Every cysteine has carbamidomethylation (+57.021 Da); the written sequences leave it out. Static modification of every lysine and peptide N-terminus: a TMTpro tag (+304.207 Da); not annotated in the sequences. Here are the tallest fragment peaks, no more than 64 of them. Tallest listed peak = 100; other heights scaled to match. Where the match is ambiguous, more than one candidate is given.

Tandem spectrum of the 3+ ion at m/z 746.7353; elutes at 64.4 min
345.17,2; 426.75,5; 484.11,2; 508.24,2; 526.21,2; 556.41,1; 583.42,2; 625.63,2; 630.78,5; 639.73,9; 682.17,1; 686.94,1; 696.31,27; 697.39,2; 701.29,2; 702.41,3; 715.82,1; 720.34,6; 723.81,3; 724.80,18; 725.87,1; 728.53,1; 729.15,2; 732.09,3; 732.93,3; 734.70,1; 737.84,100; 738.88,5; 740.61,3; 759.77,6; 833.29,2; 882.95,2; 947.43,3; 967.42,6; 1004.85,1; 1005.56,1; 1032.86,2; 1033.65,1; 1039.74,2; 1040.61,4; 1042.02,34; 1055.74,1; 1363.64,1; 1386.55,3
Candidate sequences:
1) KDTGTYEDFVEGLR, near certain, 99%
Chemical formula: C87[13C]14H158N20[15N]4O32 | Monoisotopic mass: 2237.1825 Da | Bonds covered: 5 of 13 | Species: Homo sapiens | Neutral mass: 2237.184 Da | Residues whose order the peaks leave open: T3-D8, V10-L13
Annotated peaks: 426.75 (b2^2+), 720.34 (y6), 737.84 (b1), 738.88 (b1 iso1), 759.77 (b8^2+), 833.29 (b9^2+), 1032.86 (b13^2+), 1386.55 (y12)

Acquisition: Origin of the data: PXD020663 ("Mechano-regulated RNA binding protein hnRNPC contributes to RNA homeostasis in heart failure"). Organism of origin: Homo sapiens. The protease here was trypsin. Spectra were recorded on Orbitrap Fusion Lumos using CID fragmentation. Expect fragment mass errors of up to 0.5 m/z.